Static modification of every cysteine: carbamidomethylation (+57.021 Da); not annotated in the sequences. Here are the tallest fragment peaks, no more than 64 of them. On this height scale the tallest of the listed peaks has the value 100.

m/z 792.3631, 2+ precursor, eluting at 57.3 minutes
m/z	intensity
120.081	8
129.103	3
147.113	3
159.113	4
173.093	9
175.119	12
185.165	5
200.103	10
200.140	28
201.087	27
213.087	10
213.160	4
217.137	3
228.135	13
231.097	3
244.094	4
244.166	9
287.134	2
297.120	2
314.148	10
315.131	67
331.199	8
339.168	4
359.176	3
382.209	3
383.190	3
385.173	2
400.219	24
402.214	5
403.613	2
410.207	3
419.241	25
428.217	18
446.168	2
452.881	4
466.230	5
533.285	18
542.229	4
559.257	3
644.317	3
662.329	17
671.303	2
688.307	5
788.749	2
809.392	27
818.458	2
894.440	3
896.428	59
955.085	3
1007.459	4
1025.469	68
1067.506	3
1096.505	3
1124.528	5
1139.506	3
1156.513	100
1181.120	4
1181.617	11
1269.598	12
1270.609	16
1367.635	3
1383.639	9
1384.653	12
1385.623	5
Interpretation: AQ(+0.98)NIMESFENPFR (prob. 99%)
Molecular formula: C69H102N18O23S | Mass error: +1.9 ppm | Intensity explained: 80% | Precursor neutral mass: 1582.712 Da
Peak assignments:
imm(F) 120.081
a2 173.093
y1 175.119
int. NI-CO 200.140
b2 201.087
int. NI 228.135
int. Q(+0.98)N 244.094
a3 287.134
b3-H2O 297.120
b3 315.131
int. NIM 359.176
a4 400.219
y3-NH3 402.214
b4-H2O 410.207
y3 419.241
b4 428.217
y4 533.285
b5-NH3 542.229
b5 559.257
y5-H2O 644.317
y5 662.329
y6 809.392
y7 896.428
y8-H2O 1007.459
y8 1025.469
y9 1156.513
y10 1269.598
y10 M+1 1270.609
y11 1383.639
y11 M+1 1384.653

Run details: Sample: Homo sapiens. Protein digestion was performed with trypsin. Precursors were fragmented using HCD.